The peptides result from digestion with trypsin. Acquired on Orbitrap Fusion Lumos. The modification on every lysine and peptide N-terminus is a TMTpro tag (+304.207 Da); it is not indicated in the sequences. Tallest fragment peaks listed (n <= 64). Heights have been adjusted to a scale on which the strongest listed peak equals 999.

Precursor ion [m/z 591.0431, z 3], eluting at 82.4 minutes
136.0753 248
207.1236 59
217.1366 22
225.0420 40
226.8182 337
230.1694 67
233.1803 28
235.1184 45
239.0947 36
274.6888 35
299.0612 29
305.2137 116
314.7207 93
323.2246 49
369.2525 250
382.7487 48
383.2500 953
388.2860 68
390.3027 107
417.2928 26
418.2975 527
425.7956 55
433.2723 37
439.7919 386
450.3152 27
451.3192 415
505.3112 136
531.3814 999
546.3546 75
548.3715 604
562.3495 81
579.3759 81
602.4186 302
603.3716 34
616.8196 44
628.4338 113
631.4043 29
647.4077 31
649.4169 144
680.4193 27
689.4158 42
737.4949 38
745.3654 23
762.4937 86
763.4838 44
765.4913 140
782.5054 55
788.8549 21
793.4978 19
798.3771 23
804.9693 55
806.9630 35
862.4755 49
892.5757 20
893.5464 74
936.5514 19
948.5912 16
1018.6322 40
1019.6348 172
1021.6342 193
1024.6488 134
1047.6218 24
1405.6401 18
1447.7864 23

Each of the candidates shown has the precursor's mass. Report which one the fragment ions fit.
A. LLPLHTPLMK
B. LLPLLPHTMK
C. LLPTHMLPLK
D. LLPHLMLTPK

Best fit: D
b and y ions matched in the spectrum: 6 for A, 4 for B, 4 for C and 12 for D.

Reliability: firm
Peak labels: 531.3814 is b2; 383.2500 is b4 2+; 548.3715 is y2; 418.2975 is b1; 451.3192 is y1; 439.7919 is b5 2+; 649.4169 is y3; 765.4913 is b4; 505.3112 is b6 2+; 305.2137 is whole tag; 628.4338 is b3; 390.3027 is a1; 893.5464 is y5; 207.1236 is int(PH-CO); 235.1184 is int(PH); 737.4949 is a4; 274.6888 is y2 2+; 603.3716 is b8-H2O 2+; 631.4043 is y3-H2O